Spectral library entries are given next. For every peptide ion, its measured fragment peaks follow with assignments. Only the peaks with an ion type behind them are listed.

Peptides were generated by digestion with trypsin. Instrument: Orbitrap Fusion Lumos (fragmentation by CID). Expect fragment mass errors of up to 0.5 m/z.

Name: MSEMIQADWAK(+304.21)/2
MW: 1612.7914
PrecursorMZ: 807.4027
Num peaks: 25
348.16 11 b3
451.33 100 y1
479.17 25 b4
522.41 91 y2
592.23 36 b5
698.34 14 y9 2+
702.36 13 b6-H2O
708.44 55 y3
720.36 41 b6
721.48 11 b6 M+1
791.43 47 b7
792.39 14 b7 M+1
798.36 76 precursor-H2O 2+
823.51 74 y4
894.48 79 y5
906.39 38 b8
1005.55 11 y6-NH3
1022.58 91 y6
1023.56 9 y6 M+1
1074.51 9 b9-H2O
1092.47 69 b9
1135.70 36 y7
1163.53 87 b10
1164.53 18 b10 M+1
1266.70 16 y8
Match confidence: 99%